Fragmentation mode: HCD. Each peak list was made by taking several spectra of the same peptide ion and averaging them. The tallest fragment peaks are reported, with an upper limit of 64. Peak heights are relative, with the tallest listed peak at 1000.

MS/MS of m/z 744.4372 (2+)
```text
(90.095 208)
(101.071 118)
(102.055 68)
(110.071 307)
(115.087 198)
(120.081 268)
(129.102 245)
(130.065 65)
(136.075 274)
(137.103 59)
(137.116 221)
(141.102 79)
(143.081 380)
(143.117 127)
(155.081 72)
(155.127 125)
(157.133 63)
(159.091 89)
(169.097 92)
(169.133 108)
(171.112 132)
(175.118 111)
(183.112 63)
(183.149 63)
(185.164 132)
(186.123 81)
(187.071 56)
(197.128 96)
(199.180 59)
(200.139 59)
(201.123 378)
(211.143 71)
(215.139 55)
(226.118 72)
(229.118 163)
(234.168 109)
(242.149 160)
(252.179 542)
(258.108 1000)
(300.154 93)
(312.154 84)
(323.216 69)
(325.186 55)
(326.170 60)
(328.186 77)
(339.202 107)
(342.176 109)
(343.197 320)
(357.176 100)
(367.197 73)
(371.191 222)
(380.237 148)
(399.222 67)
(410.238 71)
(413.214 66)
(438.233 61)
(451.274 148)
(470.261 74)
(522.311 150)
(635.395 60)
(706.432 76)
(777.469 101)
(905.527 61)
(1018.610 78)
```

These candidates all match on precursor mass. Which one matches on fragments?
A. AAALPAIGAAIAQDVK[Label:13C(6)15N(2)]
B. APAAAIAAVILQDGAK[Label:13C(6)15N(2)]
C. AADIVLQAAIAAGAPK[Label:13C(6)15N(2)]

C.

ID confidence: 99%
Matched peaks: imm(Q) = 101.071, a(2) = 115.087, y(1)-H2O = 137.116, b(2) = 143.081, y(1) = 155.127, int. GAP = 226.118, y(2)-H2O = 234.168, y(2) = 252.179, b(3) = 258.108, int. ADI = 300.154, y(3) = 323.216, int. DIV = 328.186, a(4) = 343.197, b(4) = 371.191, y(4) = 380.237, int. ADIV = 399.222, y(5) = 451.274, b(5) = 470.261, y(6) = 522.311, y(7) = 635.395, y(8) = 706.432, y(9) = 777.469, y(10) = 905.527, y(11) = 1018.610